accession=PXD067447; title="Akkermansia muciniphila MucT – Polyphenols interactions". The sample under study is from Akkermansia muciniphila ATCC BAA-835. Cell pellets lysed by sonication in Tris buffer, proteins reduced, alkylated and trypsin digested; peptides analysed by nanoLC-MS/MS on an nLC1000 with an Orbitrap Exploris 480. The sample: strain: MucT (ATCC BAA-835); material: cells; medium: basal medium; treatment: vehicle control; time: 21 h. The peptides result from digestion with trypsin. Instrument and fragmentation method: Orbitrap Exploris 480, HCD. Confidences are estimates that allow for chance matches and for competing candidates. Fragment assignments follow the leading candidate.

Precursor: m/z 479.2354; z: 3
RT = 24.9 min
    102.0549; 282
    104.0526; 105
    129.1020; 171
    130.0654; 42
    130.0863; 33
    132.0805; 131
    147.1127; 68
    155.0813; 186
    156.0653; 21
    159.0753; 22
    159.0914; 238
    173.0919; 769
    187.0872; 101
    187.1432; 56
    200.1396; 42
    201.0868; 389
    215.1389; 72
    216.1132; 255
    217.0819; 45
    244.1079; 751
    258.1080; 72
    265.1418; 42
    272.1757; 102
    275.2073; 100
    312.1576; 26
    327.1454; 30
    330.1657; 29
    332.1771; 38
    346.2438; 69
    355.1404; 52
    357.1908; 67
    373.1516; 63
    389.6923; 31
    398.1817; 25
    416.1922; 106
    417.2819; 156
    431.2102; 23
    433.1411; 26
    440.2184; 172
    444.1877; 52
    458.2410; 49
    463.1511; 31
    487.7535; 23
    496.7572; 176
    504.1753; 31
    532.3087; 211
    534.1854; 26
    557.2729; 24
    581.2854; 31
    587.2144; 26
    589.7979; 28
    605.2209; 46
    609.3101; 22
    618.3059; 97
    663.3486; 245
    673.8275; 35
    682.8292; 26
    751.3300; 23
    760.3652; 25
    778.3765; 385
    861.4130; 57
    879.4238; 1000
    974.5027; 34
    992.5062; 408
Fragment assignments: y1+ (147.11) | y2+ (275.21) | y3+ (346.24) | y4+ (417.28) | y5+ (532.31) | y6+ (663.35) | y6++ (332.18) | y7+ (778.38) | y7++ (389.69) | y8+ (879.42) | y8++ (440.22) | y9+ (992.51) | y9++ (496.76) | y10++ (589.80) | y11++ (618.31) | y12++ (682.83) | b2+ (201.09) | b3+ (258.11) | b4+ (444.19) | b5+ (557.27) | y1-H2O+ (129.10) | y1-NH3+ (130.09) | y7-H2O+ (760.37) | y8-H2O+ (861.41) | y8-H2O++ (431.21) | y9-H2O+ (974.50) | y9-H2O++ (487.75) | y10-NH3++ (581.29) | y12-H2O++ (673.83) | a2+ (173.09) | a4+ (416.19) | IT-CO internal (187.14) | AK internal (200.14) | IT internal (215.14) | GW-CO internal (216.11) | TD internal (217.08) | GW internal (244.11) | ITD-H2O internal (312.16) | ITD internal (330.17) | EGW-H2O internal (355.14) | GWI internal (357.19) | EGW internal (373.15) | DMDA internal (433.14) | GWIT internal (458.24) | TDMD internal (463.15) | imm E (102.05) | imm M (104.05) | imm W (159.09)
Peptide: AEGWITDMDAAKK (99%)
Molecular formula: C62H98N16O21S
Precursor error: +2.1 ppm
Intensity explained: 89%
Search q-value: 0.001
Taxon: Akkermansia muciniphila
Measured neutral mass: 1434.684 Da
Termini: one end was not made by the enzyme